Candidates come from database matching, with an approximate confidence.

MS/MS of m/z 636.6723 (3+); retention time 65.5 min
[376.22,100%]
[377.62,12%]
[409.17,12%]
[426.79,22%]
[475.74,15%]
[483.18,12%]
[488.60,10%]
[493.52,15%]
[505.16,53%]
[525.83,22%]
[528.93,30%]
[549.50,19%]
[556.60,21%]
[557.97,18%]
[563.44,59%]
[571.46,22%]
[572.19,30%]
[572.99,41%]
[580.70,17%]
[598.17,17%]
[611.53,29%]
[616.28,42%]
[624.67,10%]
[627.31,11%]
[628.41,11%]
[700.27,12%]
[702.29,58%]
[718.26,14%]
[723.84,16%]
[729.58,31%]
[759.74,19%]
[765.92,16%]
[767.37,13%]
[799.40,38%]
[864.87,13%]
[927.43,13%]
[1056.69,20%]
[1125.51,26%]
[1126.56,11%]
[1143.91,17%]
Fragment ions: 376.22: y1 | 505.16: y2 | 426.79: y5++ | 700.27: b4 | 799.40: b5 | 927.43: b6 | 1056.69: b7 | 528.93: b7++ | 572.19: b8++ | 702.29: b10++ | 767.37: b11++ | 1125.51: b8-H2O | 563.44: b8-H2O++ | 1126.56: b8-H2O isotope
Assignment: (+229.16)-LEDLVQESMEEK(+229.16), 0.99
Molecular formula: C76[13C]8H140N16[15N]2O29S
Bond coverage: 7 of 11
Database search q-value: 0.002
From protein: Dystonin (DST, Q03001)
Protein's organism: Homo sapiens
Neutral mass: 1906.995 Da
Order not shown by the fragments: L1-L4, M9-E10

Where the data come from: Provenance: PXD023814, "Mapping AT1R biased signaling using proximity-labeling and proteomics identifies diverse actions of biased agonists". Organism: Homo sapiens. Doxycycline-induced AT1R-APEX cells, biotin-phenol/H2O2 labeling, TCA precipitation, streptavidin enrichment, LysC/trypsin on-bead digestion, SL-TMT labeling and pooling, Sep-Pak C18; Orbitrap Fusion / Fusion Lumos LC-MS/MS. Experimental condition: material: cells (streptavidin-enriched proximity-labeled proteins); genotype: doxycycline-inducible AT1R-APEX overexpression; extract: biotin-streptavidin enrichment; method: TMT multiplexed labeling, Orbitrap. The protein sample was treated with trypsin for digestion. Fragmented using CID. Fragment masses are of low resolution, good to about 0.5 m/z.